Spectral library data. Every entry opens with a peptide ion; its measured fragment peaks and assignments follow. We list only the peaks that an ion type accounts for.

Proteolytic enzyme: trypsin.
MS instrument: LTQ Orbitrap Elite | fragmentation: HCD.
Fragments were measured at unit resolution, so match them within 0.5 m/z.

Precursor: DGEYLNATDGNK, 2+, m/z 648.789
136.09[239] [immonium Y]
147.10[152] [y1+]
173.04[207] [b2+]
302.09[623] [b3+]
318.22[269] [y3+]
433.36[129] [y4+]
437.12[305] [a4+]
447.23[138] [b4-H2O+]
465.28[508] [b4+]
534.32[377] [y5+]
535.19[120] [y5+ M+1]
550.36[245] [a5+]
578.20[139] [b5+]
587.31[99] [y6-H2O+]
605.31[410] [y6+]
606.33[134] [y6+ M+1]
702.33[107] [y7-NH3+]
719.38[999] [y7+]
720.33[302] [y7+ M+1]
832.48[660] [y8+]
833.49[294] [y8+ M+1]
995.51[441] [y9+]
996.44[217] [y9+ M+1]
Certainty: very strong, 99%

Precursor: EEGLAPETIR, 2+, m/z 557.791
157.13[68] [y1-H2O+]
175.09[72] [y1+]
231.09[112] [a2+]
241.11[102] [b2-H2O+]
259.02[95] [b2+]
298.20[88] [b3-H2O+]
308.24[180] [y5++]
316.18[72] [b3+]
343.89[50] [y6++]
389.17[44] [y3+]
401.20[46] [a4+]
411.28[256] [b4-H2O+]
412.23[46] [b4-H2O+ M+1]
482.26[61] [b5-H2O+]
518.37[41] [y4+]
548.62[131] [parent-H2O++]
615.38[999] [y5+]
616.37[219] [y5+ M+1]
669.40[41] [y6-NH3+]
686.40[492] [y6+]
687.35[143] [y6+ M+1]
799.56[44] [y7+]
856.51[294] [y8+]
857.52[98] [y8+ M+1]
Certainty: very strong, 99%

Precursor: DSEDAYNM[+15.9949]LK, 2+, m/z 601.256
136.01[184] [immonium Y]
147.15[203] [y1+]
175.09[547] [a2+]
185.11[345] [b2-H2O+]
203.07[344] [b2+]
260.20[150] [y2+]
314.09[479] [b3-H2O+]
332.15[274] [b3+]
342.94[169] [y5++]
407.14[236] [y3+]
429.07[200] [b4-H2O+]
447.07[130] [b4+]
500.19[205] [b5-H2O+]
521.34[633] [y4+]
522.30[147] [y4+ M+1]
684.39[743] [y5+]
685.38[353] [y5+ M+1]
755.34[538] [y6+]
756.37[192] [y6+ M+1]
870.46[999] [y7+]
871.43[356] [y7+ M+1]
999.53[268] [y8+]
1000.45[178] [y8+ M+1]
Certainty: very strong, 99%

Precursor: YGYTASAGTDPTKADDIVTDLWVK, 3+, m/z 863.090
159.08[115] [immonium W]
193.06[56] [a2+]
221.06[123] [b2+]
384.19[155] [b3+]
432.24[101] [y3+]
467.11[74] [b4-H2O+]
485.24[112] [b4+]
538.27[73] [b5-H2O+]
545.32[107] [y4+]
556.25[88] [b5+]
735.61[60] [y21+++]
761.42[101] [y6+]
801.18[448] [y14++]
857.22[130] [parent-H2O+++]
860.56[173] [y7+]
909.27[76] [y16++]
937.81[447] [y17++]
973.42[470] [y8+ or y18++]
1016.92[999] [y19++]
1088.76[86] [y9+]
1102.94[843] [y21++]
1184.51[227] [y22++]
1203.79[119] [y10+]
1204.87[69] [y10+ M+1]
1213.02[286] [y23++]
1274.71[91] [y11+]
1601.02[65] [y14+]
1601.90[71] [y14+ M+1]
Certainty: very strong, 99%

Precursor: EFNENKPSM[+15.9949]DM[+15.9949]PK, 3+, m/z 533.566
226.10[593] [y2-H2O+]
244.16[855] [y2+]
249.18[659] [a2+]
259.17[306] [b2-H2O+]
391.20[207] [y3+ or b3+]
419.38[435] [y7++]
430.36[485] [b7++]
483.43[532] [y8++]
506.26[190] [y4+]
540.47[547] [y9++]
596.02[588] [b10-H2O++ or y10-H2O++]
605.00[374] [y10++ or b10++]
653.42[510] [y5+]
654.33[166] [y5+ M+1]
662.09[999] [y11++]
740.40[151] [y6+]
837.40[819] [y7+]
838.38[421] [y7+ M+1]
Certainty: very strong, 99%